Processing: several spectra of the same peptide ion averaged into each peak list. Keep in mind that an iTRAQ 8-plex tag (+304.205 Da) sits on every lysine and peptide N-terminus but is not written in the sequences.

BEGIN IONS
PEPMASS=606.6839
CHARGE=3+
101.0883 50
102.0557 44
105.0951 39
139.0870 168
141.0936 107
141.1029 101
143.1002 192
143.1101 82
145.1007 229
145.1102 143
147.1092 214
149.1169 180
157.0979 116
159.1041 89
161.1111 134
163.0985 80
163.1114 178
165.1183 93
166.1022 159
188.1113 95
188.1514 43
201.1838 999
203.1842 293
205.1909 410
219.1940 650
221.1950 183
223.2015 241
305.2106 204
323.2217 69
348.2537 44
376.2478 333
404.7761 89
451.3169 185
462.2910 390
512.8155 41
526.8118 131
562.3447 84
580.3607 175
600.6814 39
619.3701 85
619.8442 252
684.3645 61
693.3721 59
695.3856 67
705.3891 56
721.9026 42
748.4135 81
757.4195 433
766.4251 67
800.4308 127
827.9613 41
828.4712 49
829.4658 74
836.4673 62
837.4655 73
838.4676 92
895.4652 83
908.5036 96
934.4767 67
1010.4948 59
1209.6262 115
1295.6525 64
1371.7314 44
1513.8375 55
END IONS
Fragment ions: y1 (451.3169); y2 (580.3607); y3 (695.3856); y4 (766.4251); y5 (895.4652); y6 (1010.4948); y7++ (721.9026); b1 (376.2478); b2++ (404.7761); b3++ (462.2910); b4++ (526.8118); b6++ (619.8442); b7++ (684.3645); y2-H2O (562.3447); y4-H2O (748.4135); a1 (348.2537); p-H2O+++ (600.6814); imm(E) (102.0557); whole tag (305.2106)
Peptide call: AKDEADEK - 99%
Molecular formula: C57[13C]21H132N19[15N]3O26
Calculated mass: 1817.0299 Da
Bonds covered: 7 of 7
From protein: Small ribosomal subunit protein bS1 (rpsA, P0AG67)
Position in protein: 521-528
Taxon: Escherichia coli
Order not fixed by the main ion series: none

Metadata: Origin (species): Escherichia coli. Fragment ions were generated by HCD.